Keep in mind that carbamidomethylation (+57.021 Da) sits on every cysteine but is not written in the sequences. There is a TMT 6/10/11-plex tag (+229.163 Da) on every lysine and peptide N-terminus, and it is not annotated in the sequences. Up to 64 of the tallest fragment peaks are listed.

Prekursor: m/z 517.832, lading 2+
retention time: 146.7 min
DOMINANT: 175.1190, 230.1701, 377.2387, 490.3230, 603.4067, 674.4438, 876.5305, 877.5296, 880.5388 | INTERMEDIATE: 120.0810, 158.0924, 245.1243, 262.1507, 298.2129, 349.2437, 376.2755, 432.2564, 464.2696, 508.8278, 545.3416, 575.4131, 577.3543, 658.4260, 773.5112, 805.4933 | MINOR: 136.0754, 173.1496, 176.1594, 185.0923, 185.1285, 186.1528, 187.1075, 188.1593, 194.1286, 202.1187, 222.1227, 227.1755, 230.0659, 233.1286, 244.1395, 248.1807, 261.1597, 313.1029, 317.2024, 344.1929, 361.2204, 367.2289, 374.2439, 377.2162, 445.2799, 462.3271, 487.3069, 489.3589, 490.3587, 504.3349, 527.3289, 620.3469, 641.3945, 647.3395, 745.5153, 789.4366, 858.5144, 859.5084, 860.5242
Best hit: FLLAVSR - 0.90 / FILAVSR - 0.10
Theoretical neutral mass: 1033.6487 Da
Share of listed intensity explained: 67%
Observed mass: 1033.649 Da
Residues whose order the peaks leave open: none
Peak labels, assuming the first:
* 120.0810 = immonium F
* 158.0924 = y1-NH3
* 175.1190 = y1
* 185.1285 = int LA
* 187.1075 = int VS
* 227.1755 = int LL
* 230.1701 = whole tag
* 244.1395 = y2-H2O
* 245.1243 = y2-NH3
* 262.1507 = y2
* 298.2129 = int LLA
* 344.1929 = y3-NH3
* 349.2437 = a1
* 361.2204 = y3
* 377.2387 = b1
* 432.2564 = y4
* 462.3271 = a2
* 490.3230 = b2
* 508.8278 = p-H2O 2+
* 527.3289 = y5-H2O
* 545.3416 = y5
* 575.4131 = a3
* 603.4067 = b3
* 641.3945 = y6-NH3
* 658.4260 = y6
* 674.4438 = b4
* 745.5153 = a5
* 773.5112 = b5

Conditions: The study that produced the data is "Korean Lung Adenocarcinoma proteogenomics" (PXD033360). Sample from Homo sapiens. Cryo-pulverized tissue lysed in 8 M urea, reduced, alkylated, LysC/trypsin digested, TMT 10-plex labelled, high-pH reversed-phase fractionated (24 fractions), nanoLC C18 50 cm, 180 min gradient, Q Exactive DDA HCD. Experimental condition: material: lung tissue; clinical group: never-smoker lung adenocarcinoma without EGFR or ALK alteration; extract: tryptic peptides, high-pH reversed-phase fraction, global proteome; fraction: 10. Digestion enzyme: trypsin. Acquisition details: instrument Q Exactive, fragmentation HCD.